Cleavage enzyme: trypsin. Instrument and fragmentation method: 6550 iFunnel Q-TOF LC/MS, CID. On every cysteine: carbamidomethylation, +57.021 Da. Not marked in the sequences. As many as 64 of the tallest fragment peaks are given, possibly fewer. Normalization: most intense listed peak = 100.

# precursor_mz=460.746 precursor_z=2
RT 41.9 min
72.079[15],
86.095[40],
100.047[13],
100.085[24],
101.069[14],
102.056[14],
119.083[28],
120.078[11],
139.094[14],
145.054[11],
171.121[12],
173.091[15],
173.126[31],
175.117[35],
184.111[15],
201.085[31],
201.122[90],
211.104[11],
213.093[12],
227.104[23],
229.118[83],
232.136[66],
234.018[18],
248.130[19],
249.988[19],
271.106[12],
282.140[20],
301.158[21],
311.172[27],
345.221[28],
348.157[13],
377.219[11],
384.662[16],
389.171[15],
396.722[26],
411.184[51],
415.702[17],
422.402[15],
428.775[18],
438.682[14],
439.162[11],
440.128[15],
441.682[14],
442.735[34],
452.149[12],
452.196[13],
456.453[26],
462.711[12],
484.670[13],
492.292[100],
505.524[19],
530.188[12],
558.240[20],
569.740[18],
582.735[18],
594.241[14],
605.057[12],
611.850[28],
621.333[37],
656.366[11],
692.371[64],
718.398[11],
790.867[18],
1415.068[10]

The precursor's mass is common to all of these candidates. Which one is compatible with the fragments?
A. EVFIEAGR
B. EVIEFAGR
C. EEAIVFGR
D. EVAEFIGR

Option D.

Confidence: 0.99
Peak annotations:
ion	m/z
y1	175.117
y2	232.136
y3	345.221
y4	492.292
y5	621.333
y5²⁺	311.172
y6	692.371
b2	229.118
b2-H2O	211.104
b3-H2O	282.140
b4-H2O	411.184
a1	102.056
a2	201.122
internal AE-CO	173.091
internal AE	201.085
internal AEF	348.157
Imm-V	72.079
Imm-L/I	86.095
Imm-F	120.078